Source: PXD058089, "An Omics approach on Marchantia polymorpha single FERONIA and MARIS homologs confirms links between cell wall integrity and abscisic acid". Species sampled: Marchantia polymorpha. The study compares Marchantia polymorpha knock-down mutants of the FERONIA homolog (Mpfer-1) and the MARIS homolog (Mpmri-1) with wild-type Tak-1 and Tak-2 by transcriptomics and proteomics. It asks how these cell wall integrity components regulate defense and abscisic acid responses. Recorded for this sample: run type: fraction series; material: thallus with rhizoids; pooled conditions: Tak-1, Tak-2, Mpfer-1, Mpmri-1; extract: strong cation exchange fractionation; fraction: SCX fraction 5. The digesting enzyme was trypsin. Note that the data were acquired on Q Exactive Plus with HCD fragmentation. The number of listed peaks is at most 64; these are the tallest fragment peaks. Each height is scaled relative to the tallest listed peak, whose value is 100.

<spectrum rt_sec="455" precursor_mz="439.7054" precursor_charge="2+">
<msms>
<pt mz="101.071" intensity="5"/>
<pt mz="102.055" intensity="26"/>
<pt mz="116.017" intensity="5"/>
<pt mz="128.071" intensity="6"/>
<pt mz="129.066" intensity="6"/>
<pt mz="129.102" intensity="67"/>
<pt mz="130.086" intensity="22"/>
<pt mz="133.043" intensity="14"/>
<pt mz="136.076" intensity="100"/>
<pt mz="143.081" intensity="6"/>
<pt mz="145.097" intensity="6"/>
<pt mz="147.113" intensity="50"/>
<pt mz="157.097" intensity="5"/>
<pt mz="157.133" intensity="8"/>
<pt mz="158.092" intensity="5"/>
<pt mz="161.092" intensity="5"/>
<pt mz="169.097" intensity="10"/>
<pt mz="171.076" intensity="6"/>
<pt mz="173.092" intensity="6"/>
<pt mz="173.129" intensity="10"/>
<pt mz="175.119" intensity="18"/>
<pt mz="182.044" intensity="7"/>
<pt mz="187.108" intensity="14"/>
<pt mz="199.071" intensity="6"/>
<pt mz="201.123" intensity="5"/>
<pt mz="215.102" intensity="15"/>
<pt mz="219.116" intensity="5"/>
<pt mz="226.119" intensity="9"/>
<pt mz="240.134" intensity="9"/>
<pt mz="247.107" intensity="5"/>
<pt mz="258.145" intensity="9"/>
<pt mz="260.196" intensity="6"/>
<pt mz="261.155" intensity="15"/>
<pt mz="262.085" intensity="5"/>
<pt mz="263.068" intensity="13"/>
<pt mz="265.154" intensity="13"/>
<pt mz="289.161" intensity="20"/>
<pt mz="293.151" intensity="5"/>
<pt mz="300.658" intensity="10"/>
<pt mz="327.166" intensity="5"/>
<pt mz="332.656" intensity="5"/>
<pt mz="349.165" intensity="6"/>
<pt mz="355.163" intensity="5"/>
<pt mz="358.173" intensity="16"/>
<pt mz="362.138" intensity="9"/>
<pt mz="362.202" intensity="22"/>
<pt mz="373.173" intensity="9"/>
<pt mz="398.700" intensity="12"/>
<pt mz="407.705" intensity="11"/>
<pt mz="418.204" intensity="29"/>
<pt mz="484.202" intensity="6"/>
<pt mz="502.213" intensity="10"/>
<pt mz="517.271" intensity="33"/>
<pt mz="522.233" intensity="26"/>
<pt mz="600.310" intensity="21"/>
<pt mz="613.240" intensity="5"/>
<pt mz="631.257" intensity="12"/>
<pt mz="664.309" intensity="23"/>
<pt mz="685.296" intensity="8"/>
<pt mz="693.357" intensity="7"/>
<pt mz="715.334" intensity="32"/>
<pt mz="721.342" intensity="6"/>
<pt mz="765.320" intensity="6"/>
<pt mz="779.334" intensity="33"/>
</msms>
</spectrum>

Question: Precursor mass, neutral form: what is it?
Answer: The m/z less the proton mass (1.00728), all multiplied by 2, is 877.396 Da.

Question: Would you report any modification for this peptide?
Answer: Yes, the peptide is modified: oxidation on M3.

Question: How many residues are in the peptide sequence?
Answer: Number of residues: 7.

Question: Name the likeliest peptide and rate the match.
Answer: VDM(ox)VENR
Match confidence: high, 99%

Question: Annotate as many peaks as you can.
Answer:
517.271: y4
779.334: y6
715.334: y6-CH4SO
418.204: y3
102.055: Imm-E
664.309: y5
600.310: y5-CH4SO
289.161: y2
175.119: y1
215.102: b2
187.108: a2
407.705: prec-CH4SO²⁺
300.658: y5-CH4SO²⁺
362.138: b3
158.092: y1-NH3
332.656: y5²⁺

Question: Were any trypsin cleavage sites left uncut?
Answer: Count: 0.

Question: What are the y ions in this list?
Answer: y1, y2, y3, y4, y5 and y6.

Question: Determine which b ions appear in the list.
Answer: b2 and b3.

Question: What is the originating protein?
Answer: argininosuccinate synthase (AXG93_2982s1080, A0A176VXQ1), residues 395 to 401 (shared; other genes: 1).